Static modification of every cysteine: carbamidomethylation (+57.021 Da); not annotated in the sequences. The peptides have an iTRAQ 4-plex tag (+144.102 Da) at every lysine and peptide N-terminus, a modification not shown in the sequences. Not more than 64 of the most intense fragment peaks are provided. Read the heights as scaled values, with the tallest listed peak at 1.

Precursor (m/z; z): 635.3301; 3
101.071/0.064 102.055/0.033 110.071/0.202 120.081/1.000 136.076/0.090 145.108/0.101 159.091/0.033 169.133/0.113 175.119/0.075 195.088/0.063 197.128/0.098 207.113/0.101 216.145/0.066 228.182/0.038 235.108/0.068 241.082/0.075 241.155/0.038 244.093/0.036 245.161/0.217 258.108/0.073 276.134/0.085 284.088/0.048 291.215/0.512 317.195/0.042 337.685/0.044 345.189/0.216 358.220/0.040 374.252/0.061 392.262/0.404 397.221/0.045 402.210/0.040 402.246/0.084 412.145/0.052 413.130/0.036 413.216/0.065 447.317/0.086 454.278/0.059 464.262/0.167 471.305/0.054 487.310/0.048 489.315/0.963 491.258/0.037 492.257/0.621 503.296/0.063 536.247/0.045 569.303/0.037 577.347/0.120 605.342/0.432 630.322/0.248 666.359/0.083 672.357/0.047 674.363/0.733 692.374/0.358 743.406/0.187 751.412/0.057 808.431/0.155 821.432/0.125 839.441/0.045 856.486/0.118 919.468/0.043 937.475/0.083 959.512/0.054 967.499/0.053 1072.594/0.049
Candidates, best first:
1. AEFLSFQEGDFPTK | 99%
Molecular formula: C83[13C]6H130N18[15N]2O26; Theoretical neutral mass: 1902.9607 Da; Precursor mass error: +4.1 ppm; Bond coverage: 12 of 13; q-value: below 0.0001; Protein: Acrosin-binding protein (Acrbp, Q3V140); Position in protein: 459-472; Organism: Mus musculus
Explained peaks:
101.071/0.064[immonium Q] 102.055/0.033[immonium E] 110.071/0.202[?] 120.081/1.000[immonium F] 136.076/0.090[?] 145.108/0.101[whole tag] 159.091/0.033[?] 169.133/0.113[?] 175.119/0.075[?] 195.088/0.063[?] 197.128/0.098[?] 207.113/0.101[int(SF-28)] 216.145/0.066[b(1)] 228.182/0.038[?] 235.108/0.068[int(SF)] 241.082/0.075[?] 241.155/0.038[?] 244.093/0.036[?] 245.161/0.217[y(3)^2] 258.108/0.073[int(QE)] 276.134/0.085[int(FQ)] 284.088/0.048[?] 291.215/0.512[y(1)] 317.195/0.042[a(2)] 337.685/0.044[?] 345.189/0.216[b(2)] 358.220/0.040[?] 374.252/0.061[y(2)-18] 392.262/0.404[y(2)] 397.221/0.045[?] 402.210/0.040[?] 402.246/0.084[?] 412.145/0.052[?] 413.130/0.036[?] 413.216/0.065[?] 447.317/0.086[?] 454.278/0.059[?] 464.262/0.167[a(3)] 471.305/0.054[y(3)-18] 487.310/0.048[?] 489.315/0.963[y(3)] 491.258/0.037[?] 492.257/0.621[b(3)] 503.296/0.063[?] 536.247/0.045[?] 569.303/0.037[?] 577.347/0.120[a(4)] 605.342/0.432[b(4)] 630.322/0.248[?] 666.359/0.083[?] 672.357/0.047[?] 674.363/0.733[b(5)-18] 692.374/0.358[b(5)] 743.406/0.187[?] 751.412/0.057[y(5)] 808.431/0.155[y(6)] 821.432/0.125[b(6)-18] 839.441/0.045[b(6)] 856.486/0.118[?] 919.468/0.043[y(7)-18] 937.475/0.083[y(7)] 959.512/0.054[?] 967.499/0.053[b(7)] 1072.594/0.049[?]

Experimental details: Organism of origin: Mus musculus. Experimental condition: material: sperm; itraq mix: Cmtm4 knockout and wild type. Protein digestion was performed with trypsin. Instrument used: Q Exactive.